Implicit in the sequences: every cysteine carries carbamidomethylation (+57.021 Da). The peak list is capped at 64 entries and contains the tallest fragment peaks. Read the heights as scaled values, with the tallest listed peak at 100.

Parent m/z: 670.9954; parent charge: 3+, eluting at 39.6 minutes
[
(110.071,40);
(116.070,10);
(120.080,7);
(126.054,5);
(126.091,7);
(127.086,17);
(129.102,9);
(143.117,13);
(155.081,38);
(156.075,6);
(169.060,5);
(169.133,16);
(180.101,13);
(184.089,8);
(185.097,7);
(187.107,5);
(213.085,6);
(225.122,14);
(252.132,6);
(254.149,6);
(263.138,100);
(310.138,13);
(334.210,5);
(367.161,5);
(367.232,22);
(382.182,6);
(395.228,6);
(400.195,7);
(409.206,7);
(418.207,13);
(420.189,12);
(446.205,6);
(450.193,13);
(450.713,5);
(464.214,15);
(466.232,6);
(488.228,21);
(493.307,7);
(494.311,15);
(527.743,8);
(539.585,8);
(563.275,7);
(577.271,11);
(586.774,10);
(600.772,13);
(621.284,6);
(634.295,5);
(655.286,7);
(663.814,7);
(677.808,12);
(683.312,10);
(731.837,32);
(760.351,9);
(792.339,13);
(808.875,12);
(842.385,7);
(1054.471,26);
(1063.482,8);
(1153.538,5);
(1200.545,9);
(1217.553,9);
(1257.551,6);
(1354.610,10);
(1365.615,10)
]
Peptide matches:
#1 [-17.0265]-QLGLPGPPDVPDHAAYHPF [0.99]
Modifications: cyclisation to pyroglutamate on the N-terminus
Elemental formula: C95H131N23O26
Monoisotopic mass: 2009.9636 Da
Intensity explained: 58%
From protein: Inter-alpha-trypsin inhibitor heavy chain H4 (ITIH4, Q14624)
Protein's organism: Homo sapiens
Observed mass: 2009.964 Da
Residues whose order the peaks leave open: Q1-L2, G3-L4, P8-D9, P11-D12, H13-A14, A15-Y16, P18-F19
Assignments: 263.138 -> y2; 400.195 -> y3; 634.295 -> y5; 842.385 -> y7; 1054.471 -> y9; 527.743 -> y9^2+; 1153.538 -> y10; 577.271 -> y10^2+; 1365.615 -> y12; 683.312 -> y12^2+; 731.837 -> y13^2+; 760.351 -> y14^2+; 808.875 -> y15^2+; 225.122 -> b2; 395.228 -> b4; 382.182 -> y3-18; 254.149 -> a3; 367.232 -> a4; 127.086 -> int PG-28; 155.081 -> int PG; 213.085 -> int PD; 252.132 -> int PGP; 310.138 -> int PPD; 367.161 -> int GPPD; 409.206 -> int PPDV; 464.214 -> int PGPPD; 621.284 -> int PPDVPD; 110.071 -> immonium H; 120.080 -> immonium F

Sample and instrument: The sample analysed here came from Homo sapiens. Sample details: material: urine; clinical group: healthy; extract: endogenous peptide fraction (ultrafiltrate); fraction: fraction 6; method: LC-MS/MS, Q Exactive. Method used for fragmentation: HCD.